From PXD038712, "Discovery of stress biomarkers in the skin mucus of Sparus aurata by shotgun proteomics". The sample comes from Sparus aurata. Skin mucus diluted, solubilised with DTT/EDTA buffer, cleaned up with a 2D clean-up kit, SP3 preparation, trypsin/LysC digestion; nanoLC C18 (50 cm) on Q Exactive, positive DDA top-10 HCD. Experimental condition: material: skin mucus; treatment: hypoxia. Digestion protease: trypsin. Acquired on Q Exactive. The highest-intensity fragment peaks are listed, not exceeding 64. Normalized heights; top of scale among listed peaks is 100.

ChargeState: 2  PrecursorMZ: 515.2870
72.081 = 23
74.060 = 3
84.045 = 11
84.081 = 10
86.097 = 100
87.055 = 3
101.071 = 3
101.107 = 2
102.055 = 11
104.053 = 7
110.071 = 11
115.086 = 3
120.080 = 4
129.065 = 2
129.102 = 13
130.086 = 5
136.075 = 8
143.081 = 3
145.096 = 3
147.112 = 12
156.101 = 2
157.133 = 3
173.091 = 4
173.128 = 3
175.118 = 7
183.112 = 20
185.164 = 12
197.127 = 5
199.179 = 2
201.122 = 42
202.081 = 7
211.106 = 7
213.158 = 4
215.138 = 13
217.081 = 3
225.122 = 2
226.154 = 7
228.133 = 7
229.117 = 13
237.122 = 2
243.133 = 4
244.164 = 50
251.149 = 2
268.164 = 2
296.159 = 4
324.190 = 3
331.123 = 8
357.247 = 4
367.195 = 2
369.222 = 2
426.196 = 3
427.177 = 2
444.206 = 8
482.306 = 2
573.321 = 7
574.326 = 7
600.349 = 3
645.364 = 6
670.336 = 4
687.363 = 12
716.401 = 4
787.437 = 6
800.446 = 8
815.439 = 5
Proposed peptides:
1. EVINSEIPK via the M+1 peak [high, 90%]
Modifications: none; Elemental formula: C45H77N11O16; Bond coverage: 6 of 8; Residues whose order the peaks leave open: E1-V2, S5-E6
Labelled peaks: 86.097 -> imm. L/I, 244.164 -> y2, 201.122 -> a2, 72.081 -> imm. V, 129.102 -> y1-H2O, 229.117 -> b2, 185.164 -> VI-CO internal, 687.363 -> y6, 147.112 -> y1, 102.055 -> a1, 84.045 -> imm. E-H2O, 84.081 -> imm. K-NH3, 800.446 -> y7, 331.123 -> NSE internal, 444.206 -> INSE internal, 202.081 -> NS internal, 228.133 -> IN internal, 211.106 -> b2-H2O, 226.154 -> y2-H2O, 573.321 -> y5, 130.086 -> y1-NH3, 670.336 -> y6-NH3, 357.247 -> y3, 213.158 -> VI internal, 87.055 -> imm. N, 217.081 -> SE internal, 324.190 -> b3-H2O, 101.107 -> imm. K
Further peaks fit a co-eluting peptide: ELAAATNALR (2+, m/z 515.29): 175.118 -> y1, 243.133 -> b2, 574.326 -> y5, 645.364 -> y6, 716.401 -> y7, 787.437 -> y8